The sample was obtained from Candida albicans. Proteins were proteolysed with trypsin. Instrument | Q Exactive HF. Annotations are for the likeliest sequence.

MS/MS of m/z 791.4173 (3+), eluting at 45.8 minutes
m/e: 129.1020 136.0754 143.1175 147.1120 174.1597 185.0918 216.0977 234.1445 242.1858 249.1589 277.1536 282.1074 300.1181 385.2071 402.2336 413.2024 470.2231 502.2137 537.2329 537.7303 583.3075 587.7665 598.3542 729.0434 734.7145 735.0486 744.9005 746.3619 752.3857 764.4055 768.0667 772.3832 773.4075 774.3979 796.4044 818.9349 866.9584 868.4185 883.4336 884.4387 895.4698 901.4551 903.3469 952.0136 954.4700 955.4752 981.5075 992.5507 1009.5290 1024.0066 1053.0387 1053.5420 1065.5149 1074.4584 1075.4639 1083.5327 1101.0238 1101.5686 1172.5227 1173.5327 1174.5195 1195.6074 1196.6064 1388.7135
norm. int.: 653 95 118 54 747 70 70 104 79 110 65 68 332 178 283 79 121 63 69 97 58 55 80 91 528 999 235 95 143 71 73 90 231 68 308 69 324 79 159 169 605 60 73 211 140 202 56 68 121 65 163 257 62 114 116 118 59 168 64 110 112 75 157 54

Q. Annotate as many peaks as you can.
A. 147.1120: y1, 234.1445: y2, 402.2336: y4, 598.3542: y6, 992.5507: y9, 744.9005: y13++, 866.9584: y15++, 895.4698: y16++, 952.0136: y17++, 1009.5290: y18++, 1053.0387: y19++, 1101.5686: y20++, 734.7145: y20+++, 470.2231: b5, 583.3075: b6, 981.5075: b10, 129.1020: y1-H2O, 385.2071: y4-NH3, 143.1175: a2, 282.1074: internal-PSD-H2O, 300.1181: internal-PSD, 413.2024: internal-LPSD, 136.0754: Y immonium, 735.0486: y20+++ 13C, 1053.5420: y19++ 13C

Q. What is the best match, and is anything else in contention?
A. GLPSDIGPFPYHVHEKPVPASK
Posterior probability: 0.99